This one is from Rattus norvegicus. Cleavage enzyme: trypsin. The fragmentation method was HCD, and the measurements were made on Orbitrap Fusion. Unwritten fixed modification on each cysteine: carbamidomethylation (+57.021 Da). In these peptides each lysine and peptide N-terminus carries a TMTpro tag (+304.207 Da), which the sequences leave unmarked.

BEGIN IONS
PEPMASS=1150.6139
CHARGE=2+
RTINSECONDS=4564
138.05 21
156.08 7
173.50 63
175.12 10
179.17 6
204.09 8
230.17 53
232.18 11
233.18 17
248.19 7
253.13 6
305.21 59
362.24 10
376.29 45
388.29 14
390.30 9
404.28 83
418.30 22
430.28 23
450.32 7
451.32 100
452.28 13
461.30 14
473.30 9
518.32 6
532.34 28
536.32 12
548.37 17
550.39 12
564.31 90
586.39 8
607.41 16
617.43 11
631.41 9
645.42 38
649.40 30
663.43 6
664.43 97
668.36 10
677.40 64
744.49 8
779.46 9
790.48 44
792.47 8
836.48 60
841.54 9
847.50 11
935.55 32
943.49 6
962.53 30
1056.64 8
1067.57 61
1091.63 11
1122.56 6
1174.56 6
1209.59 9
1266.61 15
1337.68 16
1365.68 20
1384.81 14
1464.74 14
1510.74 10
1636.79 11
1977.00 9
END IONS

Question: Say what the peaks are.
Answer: 451.32 (y(1)+) | 550.39 (y(2)+) | 607.41 (y(3)+) | 664.43 (y(4)+) | 779.46 (y(5)+) | 836.48 (y(6)+) | 935.55 (y(7)+) | 1091.63 (y(9)+) | 1510.74 (y(13)+) | 404.28 (b(1)+) | 564.31 (b(2)+) | 677.40 (b(3)+) | 790.48 (b(4)+) | 847.50 (b(5)+) | 962.53 (b(6)+) | 1122.56 (b(7)+) | 1209.59 (b(8)+) | 1266.61 (b(9)+) | 1365.68 (b(10)+) | 1464.74 (b(11)+) | 1636.79 (b(13)+) | 376.29 (a(1)+) | 536.32 (a(2)+) | 649.40 (a(3)+) | 1337.68 (a(10)+) | 305.21 (whole tag)

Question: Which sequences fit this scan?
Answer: VCILGDCSGVVGDGGVK 99%